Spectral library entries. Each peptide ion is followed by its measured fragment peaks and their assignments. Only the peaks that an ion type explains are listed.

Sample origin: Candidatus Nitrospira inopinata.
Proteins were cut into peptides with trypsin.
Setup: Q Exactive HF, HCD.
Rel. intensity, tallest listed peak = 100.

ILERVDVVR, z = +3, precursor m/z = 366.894
[86.097,100] (Imm-L/I),
[112.087,3] (Imm-R-NH3),
[158.093,4] (y(1)-NH3),
[175.119,23] (y(1)),
[199.181,11] (a(2)),
[227.176,2] (b(2)),
[257.161,2] (y(2)-NH3),
[274.188,3] (y(2)),
[372.230,13] (y(6)++),
[373.256,14] (y(3)),
[399.236,2] (internal LER),
[427.747,5] (y(7)-H2O++),
[436.752,42] (y(7)++),
[484.782,3] (y(8)-NH3++),
[488.284,5] (y(4)),
[493.294,92] (y(8)++),
[500.247,5] (internal ERVD),
[587.352,6] (y(5)),
[855.470,2] (y(7)-NH3)
Certainty: near certain

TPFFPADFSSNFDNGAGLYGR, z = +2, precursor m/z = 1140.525
[169.098,5] (internal PA),
[171.113,17] (a(2)),
[175.119,11] (y(1)),
[199.108,20] (b(2)),
[217.134,17] (internal PF-CO),
[232.141,8] (y(2)),
[245.129,28] (internal PF),
[284.125,18] (internal PAD),
[328.166,24] (b(3)-H2O),
[346.177,73] (b(3)),
[392.198,15] (internal PFF),
[395.205,10] (y(3)),
[431.194,9] (internal FPAD),
[465.251,26] (a(4)),
[475.236,6] (b(4)-H2O),
[493.246,27] (b(4)),
[565.312,12] (y(5)),
[693.370,9] (y(7)),
[807.413,44] (y(8)),
[894.403,11] (y(17)++),
[922.440,13] (y(9)),
[967.940,6] (y(18)++),
[1069.509,12] (y(10)),
[1183.552,9] (y(11)),
[1270.583,16] (y(12)),
[1357.617,26] (y(13)),
[1504.685,30] (y(14)),
[1619.712,15] (y(15)),
[1690.750,13] (y(16)),
[1769.797,7] (y(17)-H2O),
[1770.779,9] (y(17)-NH3),
[1787.804,100] (y(17)),
[1934.869,9] (y(18)),
[2081.950,6] (y(19))
Certainty: near certain